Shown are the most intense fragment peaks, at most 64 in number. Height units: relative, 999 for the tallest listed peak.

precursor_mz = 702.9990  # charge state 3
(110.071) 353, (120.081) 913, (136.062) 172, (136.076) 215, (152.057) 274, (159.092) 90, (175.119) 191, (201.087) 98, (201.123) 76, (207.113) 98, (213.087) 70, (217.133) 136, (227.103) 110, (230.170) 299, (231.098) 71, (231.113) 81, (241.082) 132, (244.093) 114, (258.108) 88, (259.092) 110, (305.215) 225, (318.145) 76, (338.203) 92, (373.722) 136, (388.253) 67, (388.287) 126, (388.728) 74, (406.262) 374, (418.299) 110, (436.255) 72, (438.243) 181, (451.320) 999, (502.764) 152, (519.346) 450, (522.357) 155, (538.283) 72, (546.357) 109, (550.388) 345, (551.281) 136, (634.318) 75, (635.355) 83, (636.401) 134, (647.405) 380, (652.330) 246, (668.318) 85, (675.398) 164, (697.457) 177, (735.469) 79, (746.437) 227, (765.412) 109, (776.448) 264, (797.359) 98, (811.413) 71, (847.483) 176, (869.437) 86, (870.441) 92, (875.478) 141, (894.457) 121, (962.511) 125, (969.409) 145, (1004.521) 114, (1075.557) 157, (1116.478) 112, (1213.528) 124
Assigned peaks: 120.081: imm(F) | 175.119: y1 | 305.215: intact tag | 436.255: b1 | 551.281: b2 | 634.318: b3-H2O | 652.330: b3 | 668.318: y6 | 765.412: b4 | 797.359: y7 | 894.457: b5 | 969.409: y9 | 1116.478: y10 | 1213.528: y11
Rank 1: (tmtpro)-MDTLEPFGDEFSGMAR
How sure: high
Runners-up: -
Modified residues: a TMTpro tag on the N-terminus
Calculated monoisotopic mass: 2105.9723 Da
Explained intensity: 24%
Organism: Homo sapiens
Stretches of unproven order: G8-D9, F11-A15
Further peaks fit a co-eluting peptide: (tmtpro)-LQEAEEAVEAVNAK(tmtpro) (3+), giving 451.320: y1 | 522.357: y2 | 546.357: b2 | 636.401: y3 | 675.398: b3 | 735.469: y4 | 746.437: b4 | 875.478: b5 | 1004.521: b6 | 1075.557: b7

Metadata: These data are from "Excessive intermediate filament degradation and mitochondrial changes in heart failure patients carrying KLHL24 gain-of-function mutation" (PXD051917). The sample was obtained from Homo sapiens. The enzyme used for digestion was trypsin. Instrument: Orbitrap Exploris 480; fragmentation: HCD.